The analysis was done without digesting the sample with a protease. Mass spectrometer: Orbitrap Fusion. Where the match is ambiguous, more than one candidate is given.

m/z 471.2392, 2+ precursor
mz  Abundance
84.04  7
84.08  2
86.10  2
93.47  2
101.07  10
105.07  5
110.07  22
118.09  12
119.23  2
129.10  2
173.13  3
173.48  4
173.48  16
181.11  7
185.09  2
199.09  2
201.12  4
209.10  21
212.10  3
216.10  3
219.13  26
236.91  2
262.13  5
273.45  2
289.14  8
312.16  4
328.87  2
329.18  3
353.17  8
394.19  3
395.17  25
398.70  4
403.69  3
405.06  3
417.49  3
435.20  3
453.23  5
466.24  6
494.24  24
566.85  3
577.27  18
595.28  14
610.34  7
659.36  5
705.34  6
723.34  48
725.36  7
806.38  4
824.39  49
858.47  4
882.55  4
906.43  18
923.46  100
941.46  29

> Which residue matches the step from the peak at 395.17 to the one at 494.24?
Spacing 99.07 -> valine (V), residue mass 99.07.

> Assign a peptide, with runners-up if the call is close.
HAADVTQTV - secure

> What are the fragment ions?
118.09 y1, 219.13 y2, 209.10 b2, 395.17 b4, 494.24 b5, 595.28 b6, 723.34 b7, 824.39 b8, 201.12 y2-H2O, 329.18 y3-H2O, 262.13 b3-H2O, 577.27 b6-H2O, 289.14 b6-H2O 2+, 705.34 b7-H2O, 353.17 b7-H2O 2+, 806.38 b8-H2O, 403.69 b8-H2O 2+, 181.11 a2, 466.24 a5, 941.46 precursor, 84.04 Imm-Q-NH3, 101.07 Imm-Q, 110.07 Imm-H

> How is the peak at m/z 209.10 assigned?
At m/z 209.10: b2, corresponding to the first 2 residues (HA), charge 1+.